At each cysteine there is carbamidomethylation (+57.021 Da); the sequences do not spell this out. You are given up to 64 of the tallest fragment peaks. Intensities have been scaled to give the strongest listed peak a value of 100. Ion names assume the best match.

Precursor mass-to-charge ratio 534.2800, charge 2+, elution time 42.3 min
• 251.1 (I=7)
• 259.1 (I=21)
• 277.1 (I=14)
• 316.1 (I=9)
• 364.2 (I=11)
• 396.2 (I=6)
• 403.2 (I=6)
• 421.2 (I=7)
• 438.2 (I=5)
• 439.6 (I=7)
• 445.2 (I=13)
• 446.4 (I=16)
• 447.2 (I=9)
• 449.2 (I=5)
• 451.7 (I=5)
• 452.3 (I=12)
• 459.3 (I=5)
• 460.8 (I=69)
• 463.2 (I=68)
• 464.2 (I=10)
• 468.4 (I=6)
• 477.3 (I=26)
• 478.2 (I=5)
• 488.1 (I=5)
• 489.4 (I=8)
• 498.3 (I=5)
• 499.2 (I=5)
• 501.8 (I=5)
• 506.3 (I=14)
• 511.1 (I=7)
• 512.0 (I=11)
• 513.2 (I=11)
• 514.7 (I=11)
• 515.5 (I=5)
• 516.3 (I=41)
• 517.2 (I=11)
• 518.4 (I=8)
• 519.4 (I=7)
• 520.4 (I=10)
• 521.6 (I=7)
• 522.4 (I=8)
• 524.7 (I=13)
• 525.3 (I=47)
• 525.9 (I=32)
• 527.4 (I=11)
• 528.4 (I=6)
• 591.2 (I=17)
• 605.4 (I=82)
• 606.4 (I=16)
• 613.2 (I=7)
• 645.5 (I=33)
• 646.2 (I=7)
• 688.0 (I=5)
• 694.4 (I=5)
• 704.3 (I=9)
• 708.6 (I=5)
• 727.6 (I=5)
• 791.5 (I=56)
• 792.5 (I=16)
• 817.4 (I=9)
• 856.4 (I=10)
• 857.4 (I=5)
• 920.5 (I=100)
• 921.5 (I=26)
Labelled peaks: 277.1 (y2), 463.2 (y3), 591.2 (y4), 704.3 (y5), 817.4 (y6), 251.1 (b2), 364.2 (b3), 477.3 (b4), 605.4 (b5), 791.5 (b6), 920.5 (b7), 460.8 (b7++), 259.1 (y2-H2O), 445.2 (y3-H2O), 459.3 (b4-H2O), 525.3 (p-H2O++), 464.2 (y3 isotope), 478.2 (b4 isotope), 606.4 (b5 isotope), 792.5 (b6 isotope), 921.5 (b7 isotope)
Proposed sequence: LHLLQWEE
How sure: high, 99%
Chemical formula: C50H74N12O14; Error: +0.7 ppm; Share of listed intensity explained: 60%; Cleavages seen: 6 of 7; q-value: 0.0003; Measured neutral mass: 1066.545 Da; Residues whose order the peaks leave open: L1-H2

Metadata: Sample details: run type: standard; material: synthetic tryptic peptide pool. Run on Orbitrap Fusion ETD, fragmented with CID. The fragment scans are low resolution (about ±0.5 m/z). No biological sample was used; the peptides were synthesised.